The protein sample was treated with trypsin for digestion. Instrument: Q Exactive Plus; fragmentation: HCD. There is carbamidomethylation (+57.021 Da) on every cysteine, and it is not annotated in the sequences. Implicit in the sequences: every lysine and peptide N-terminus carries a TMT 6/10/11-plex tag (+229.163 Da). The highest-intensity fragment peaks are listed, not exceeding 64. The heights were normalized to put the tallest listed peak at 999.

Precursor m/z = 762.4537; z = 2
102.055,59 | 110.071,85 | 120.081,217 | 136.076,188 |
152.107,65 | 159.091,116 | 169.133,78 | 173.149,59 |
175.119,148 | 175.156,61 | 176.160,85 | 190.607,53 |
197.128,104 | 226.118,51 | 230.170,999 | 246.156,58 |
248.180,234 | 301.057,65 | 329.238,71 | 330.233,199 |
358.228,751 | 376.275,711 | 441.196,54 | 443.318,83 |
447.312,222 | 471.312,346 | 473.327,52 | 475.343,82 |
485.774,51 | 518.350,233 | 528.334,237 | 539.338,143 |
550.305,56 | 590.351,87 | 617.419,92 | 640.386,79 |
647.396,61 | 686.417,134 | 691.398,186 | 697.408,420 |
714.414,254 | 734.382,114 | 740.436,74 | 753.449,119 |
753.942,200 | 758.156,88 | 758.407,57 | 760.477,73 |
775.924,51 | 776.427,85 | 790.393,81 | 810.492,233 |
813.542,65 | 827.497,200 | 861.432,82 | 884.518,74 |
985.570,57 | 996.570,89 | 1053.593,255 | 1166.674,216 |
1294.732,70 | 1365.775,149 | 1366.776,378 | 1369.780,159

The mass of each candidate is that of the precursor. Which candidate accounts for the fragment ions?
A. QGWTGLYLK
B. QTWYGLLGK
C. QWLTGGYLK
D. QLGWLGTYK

The answer is QLGWLGTYK, option D. Tally of matched b and y ions: 3 for A, 4 for B, 3 for C and 15 for D.

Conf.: secure
Annotated peaks: 230.170: tag ion, 358.228: b1, 376.275: y1, 697.408: y4, 471.312: b2, 1053.593: y7, 714.414: b4, 528.334: b3, 810.492: y5, 1166.674: y8, 753.942: prec-NH3 2+, 827.497: b5, 330.233: a1, 136.076: imm(Y), 539.338: y2, 686.417: a4, 753.449: prec-H2O 2+, 159.091: imm(W), 996.570: y6, 443.318: a2, 640.386: y3, 884.518: b6, 985.570: b7